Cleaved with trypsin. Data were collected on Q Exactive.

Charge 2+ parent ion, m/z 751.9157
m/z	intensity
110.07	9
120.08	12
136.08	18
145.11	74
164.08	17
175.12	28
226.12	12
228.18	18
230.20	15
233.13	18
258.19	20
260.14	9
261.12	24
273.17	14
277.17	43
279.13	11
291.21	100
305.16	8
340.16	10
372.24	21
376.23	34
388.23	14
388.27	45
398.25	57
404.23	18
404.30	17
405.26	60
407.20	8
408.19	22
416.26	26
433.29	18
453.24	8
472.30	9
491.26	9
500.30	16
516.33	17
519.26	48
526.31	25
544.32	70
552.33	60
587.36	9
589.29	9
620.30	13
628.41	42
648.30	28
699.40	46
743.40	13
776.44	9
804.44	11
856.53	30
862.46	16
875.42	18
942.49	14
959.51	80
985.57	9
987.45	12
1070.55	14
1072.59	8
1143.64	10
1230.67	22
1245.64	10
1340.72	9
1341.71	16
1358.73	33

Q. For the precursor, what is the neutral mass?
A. A neutral mass of 1501.817 Da follows from (m/z − 1.00728) × 2.

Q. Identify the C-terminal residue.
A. Arginine [R].

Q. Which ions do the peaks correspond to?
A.
175.12,y1 +R
416.26,y3 +LQ
628.41,y5 +LV
856.53,y7 +LD
985.57,y8 +E
1072.59,y9 +S
1143.64,y10 +A
1230.67,y11 +S
273.17,b1 +(itraq4)-Q
875.42,b7
398.25,y3-H2O
1070.55,b9-NH3
743.40,prec-NH3(2+)
145.11,tag ion

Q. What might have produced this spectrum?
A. (itraq4)-QSASELDLVLQR
Confidence in the match: fairly high
Further peaks fit a co-eluting peptide: (itraq4)-LGTQPYFFNK(itraq4) [z=2] - y1 291.21, y2 405.26, b4 544.32, y3 552.33, y4 699.40, b6 804.44, y5 862.46, y6 959.51, y9 1245.64